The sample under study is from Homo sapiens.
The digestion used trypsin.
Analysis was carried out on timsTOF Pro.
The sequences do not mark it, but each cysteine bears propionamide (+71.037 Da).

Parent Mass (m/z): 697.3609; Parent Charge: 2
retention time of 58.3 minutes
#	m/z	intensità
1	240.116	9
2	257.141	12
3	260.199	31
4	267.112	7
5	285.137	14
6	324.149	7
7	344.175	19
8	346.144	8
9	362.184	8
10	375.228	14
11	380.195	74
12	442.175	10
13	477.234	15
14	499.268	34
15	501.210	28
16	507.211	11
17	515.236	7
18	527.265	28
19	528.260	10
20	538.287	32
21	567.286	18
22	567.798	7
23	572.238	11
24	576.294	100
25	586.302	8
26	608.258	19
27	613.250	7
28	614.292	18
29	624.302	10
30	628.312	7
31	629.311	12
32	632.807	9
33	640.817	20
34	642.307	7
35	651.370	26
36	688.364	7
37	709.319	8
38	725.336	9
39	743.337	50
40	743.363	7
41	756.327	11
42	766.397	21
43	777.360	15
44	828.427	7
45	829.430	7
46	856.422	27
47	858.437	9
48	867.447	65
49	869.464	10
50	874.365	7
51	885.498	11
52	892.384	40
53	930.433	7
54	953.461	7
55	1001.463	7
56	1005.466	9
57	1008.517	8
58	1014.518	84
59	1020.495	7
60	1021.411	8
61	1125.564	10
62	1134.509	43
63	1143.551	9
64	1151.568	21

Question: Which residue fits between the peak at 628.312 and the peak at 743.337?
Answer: The two peaks differ by 115.025; this matches aspartate (D), residue mass 115.027.

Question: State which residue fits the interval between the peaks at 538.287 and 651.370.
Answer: A residue mass of 113.084, that of leucine or isoleucine (L/I), matches the observed gap of 113.083.

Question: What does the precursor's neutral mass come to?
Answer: 1392.707 Da, i.e. (m/z − 1.00728) × 2.

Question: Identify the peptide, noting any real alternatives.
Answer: LEHFTDLYDIK, 99%

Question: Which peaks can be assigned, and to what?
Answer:
257.141,HF-28 internal
260.199,y2
267.112,EH internal
285.137,HF internal
362.184,b3-18
375.228,y3
380.195,b3
477.234,FTDL internal
499.268,a4
501.210,HFTD internal
507.211,DLYD internal
527.265,b4
538.287,y4
567.286,y9-18^2
576.294,y9^2
624.302,b10^2
628.312,b5
640.817,y10^2
651.370,y5
725.336,b6-18
743.337,b6
766.397,y6
828.427,a7
829.430,a7 13C
856.422,b7
867.447,y7
1001.463,b8-18
1014.518,y8
1134.509,b9
1151.568,y9

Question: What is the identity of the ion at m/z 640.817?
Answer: Identity of m/z 640.817: y10^2 - the last 10 residues (EHFTDLYDIK), charge 2+.